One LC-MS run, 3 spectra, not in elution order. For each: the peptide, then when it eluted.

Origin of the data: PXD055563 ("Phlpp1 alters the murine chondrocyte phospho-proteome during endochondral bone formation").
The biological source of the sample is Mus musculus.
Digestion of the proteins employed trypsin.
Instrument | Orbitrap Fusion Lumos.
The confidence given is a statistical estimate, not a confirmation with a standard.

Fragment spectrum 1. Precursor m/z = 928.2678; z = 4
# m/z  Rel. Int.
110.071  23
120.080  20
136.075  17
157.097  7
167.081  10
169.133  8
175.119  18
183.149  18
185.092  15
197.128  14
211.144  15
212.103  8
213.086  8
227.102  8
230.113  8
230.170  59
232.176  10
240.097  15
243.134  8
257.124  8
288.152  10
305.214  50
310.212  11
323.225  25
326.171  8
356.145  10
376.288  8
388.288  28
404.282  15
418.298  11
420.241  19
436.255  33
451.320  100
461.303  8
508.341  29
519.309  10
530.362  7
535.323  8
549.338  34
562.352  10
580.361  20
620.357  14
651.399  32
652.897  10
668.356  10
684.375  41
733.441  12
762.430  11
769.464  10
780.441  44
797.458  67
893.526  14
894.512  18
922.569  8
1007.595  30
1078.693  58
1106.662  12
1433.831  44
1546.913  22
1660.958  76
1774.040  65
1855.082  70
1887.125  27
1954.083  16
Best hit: (tmtpro)-MIPK(tmtpro)PEEINLLTGESATQQQIEAEK(tmtpro)
Est. probability: 0.99
Ion assignments:
internal IP-CO 183.149
internal IP 211.144
internal TQ-H2O 212.103
internal PE 227.102
internal TQ 230.113
internal EI 243.134
internal QQ 257.124
cleaved tag 305.214
internal PEE 356.145
b1 436.255
y1 451.320
internal PK(tmtpro) 530.362
b2 549.338
y2-H2O 562.352
y2 580.361
y3 651.399
b6 2+ 652.897
y4-H2O 762.430
y4 780.441
y5 893.526
b4 1078.693
b7 1433.831
b8 1546.913
b9 1660.958
b10 1774.040
b11 1887.125
RT (min): 102.9

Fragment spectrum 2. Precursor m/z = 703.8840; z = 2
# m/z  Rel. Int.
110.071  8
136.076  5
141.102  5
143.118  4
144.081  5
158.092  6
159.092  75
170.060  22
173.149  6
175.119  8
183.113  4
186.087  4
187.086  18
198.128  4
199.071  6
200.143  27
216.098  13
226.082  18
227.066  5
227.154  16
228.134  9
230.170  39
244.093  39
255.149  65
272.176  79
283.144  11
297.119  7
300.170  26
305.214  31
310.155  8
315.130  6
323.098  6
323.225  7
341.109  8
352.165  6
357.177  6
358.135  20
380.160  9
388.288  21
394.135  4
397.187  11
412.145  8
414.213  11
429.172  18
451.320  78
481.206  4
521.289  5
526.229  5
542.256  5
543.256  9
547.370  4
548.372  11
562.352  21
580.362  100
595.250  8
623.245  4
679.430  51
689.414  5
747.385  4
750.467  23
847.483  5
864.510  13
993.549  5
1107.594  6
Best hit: WLNENAVEK(tmtpro)
Est. probability: 0.99
Ion assignments:
internal NA-CO 158.092
imm W 159.092
internal NA 186.087
internal NE-CO 216.098
internal NE-H2O 226.082
internal LN 228.134
internal NE 244.093
a2 272.176
internal ENA-H2O 297.119
b2 300.170
cleaved tag 305.214
internal ENA 315.130
internal LNE 357.177
internal NEN 358.135
b3-NH3 397.187
b3 414.213
internal NENA 429.172
y1 451.320
b4-NH3 526.229
b4 543.256
y2-H2O 562.352
y2 580.362
y3 679.430
y4 750.467
y5-NH3 847.483
y5 864.510
y6 993.549
y7 1107.594
RT (min): 59.0

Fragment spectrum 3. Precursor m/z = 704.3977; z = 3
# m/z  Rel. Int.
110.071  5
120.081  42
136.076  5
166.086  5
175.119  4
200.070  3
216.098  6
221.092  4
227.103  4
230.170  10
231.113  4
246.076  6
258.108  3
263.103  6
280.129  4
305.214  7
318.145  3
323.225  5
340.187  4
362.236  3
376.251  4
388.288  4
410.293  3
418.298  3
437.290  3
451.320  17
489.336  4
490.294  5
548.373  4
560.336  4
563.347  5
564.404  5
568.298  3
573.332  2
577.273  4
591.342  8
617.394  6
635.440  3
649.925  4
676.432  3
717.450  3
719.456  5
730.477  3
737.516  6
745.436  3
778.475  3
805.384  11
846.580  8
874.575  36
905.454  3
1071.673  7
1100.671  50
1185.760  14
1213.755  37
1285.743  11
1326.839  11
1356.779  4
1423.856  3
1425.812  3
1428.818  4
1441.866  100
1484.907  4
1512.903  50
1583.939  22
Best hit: (tmtpro)-K(tmtpro)HPELIDAAFTNF
Est. probability: 0.99
Ion assignments:
imm H 110.071
imm F 120.081
y1 166.086
internal TN 216.098
internal PE 227.103
internal DAA 258.108
y2-NH3 263.103
y2 280.129
cleaved tag 305.214
internal PEL 340.187
internal PELID 568.298
b1 737.516
a2 846.580
b2 874.575
b4 1100.671
a5 1185.760
b5 1213.755
b6 1326.839
b7-H2O 1423.856
b7 1441.866
a8 1484.907
b8 1512.903
b9 1583.939
RT (min): 97.6